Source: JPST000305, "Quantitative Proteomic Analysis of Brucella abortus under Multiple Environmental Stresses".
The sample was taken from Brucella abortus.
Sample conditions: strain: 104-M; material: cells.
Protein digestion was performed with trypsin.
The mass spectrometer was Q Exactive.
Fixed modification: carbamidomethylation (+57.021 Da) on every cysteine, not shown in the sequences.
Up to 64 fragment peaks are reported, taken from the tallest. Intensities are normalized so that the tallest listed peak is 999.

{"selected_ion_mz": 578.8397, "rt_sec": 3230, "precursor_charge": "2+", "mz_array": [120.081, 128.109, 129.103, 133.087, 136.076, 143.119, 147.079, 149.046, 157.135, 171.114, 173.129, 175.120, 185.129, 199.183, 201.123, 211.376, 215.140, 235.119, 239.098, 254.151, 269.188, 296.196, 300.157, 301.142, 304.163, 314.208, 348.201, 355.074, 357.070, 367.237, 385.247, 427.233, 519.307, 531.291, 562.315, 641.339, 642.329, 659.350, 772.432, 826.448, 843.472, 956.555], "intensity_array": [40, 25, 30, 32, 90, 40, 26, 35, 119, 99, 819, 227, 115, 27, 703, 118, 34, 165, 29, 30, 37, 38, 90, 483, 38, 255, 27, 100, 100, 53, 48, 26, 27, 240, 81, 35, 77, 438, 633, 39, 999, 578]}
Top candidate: SLLALQNIER
Match confidence: 99%
Modifications: none
Molecular formula: C50H89N15O16
Theoretical neutral mass: 1155.6612 Da
Precursor mass error: +3.2 ppm
Explained intensity: 76%
Bonds covered: 7 of 9
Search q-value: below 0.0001
Protein's organism: Brucella abortus
Precursor neutral mass: 1155.665 Da
Identified fragments: internal-LA-CO at 157.135, a2 at 173.129, y1 at 175.120, internal-LA at 185.129, b2 at 201.123, b3-H2O at 296.196, y2 at 304.163, b3 at 314.208, b4-H2O at 367.237, b4 at 385.247, internal-ALQN at 427.233, y4 at 531.291, y5-H2O at 641.339, y5-NH3 at 642.329, y5 at 659.350, y6 at 772.432, y7-NH3 at 826.448, y7 at 843.472, y8 at 956.555